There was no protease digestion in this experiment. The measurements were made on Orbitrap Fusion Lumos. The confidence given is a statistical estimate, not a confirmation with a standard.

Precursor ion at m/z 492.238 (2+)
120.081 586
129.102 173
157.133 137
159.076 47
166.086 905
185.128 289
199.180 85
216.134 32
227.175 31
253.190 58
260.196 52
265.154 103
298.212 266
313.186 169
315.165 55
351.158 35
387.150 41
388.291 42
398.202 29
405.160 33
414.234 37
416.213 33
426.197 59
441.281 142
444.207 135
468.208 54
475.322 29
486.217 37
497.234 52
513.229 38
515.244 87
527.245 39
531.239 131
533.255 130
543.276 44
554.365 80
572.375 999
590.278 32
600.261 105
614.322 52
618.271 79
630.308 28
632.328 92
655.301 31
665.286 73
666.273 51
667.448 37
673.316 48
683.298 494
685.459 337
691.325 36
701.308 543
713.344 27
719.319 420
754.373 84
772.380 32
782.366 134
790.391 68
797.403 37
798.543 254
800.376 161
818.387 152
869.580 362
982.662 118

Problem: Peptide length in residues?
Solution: Number of residues: 9.

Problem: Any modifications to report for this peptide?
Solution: No modifications to list.

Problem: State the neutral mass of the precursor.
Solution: 982.461 Da [(m/z − 1.00728) × 2].

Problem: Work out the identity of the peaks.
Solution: y1 (166.086), y2 (265.154), y7 (797.403), b3 (315.165), b4 (444.207), b5 (531.239), b6 (618.271), b7 (719.319), b8 (818.387), b4-H2O (426.197), b5-H2O (513.229), b6-H2O (600.261), b7-H2O (701.308), b7-H2O²⁺ (351.158), b8-H2O (800.376), a2 (159.076), a4 (416.213), a6 (590.278), a7 (691.325), a8 (790.391), int(ESST) (405.160), F immonium (120.081)

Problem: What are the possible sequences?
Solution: DAKESSTVF [firm, 99%]

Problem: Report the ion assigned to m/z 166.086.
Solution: The m/z 166.086 peak is y1, meaning the last residue (F), charge 1+.

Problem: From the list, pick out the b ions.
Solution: b3, b4, b5, b6, b7 and b8.

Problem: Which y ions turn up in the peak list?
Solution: y1, y2 and y7.

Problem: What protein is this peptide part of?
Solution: Elongin-B (ELOB, Q15370, Homo sapiens), residues 17 to 25.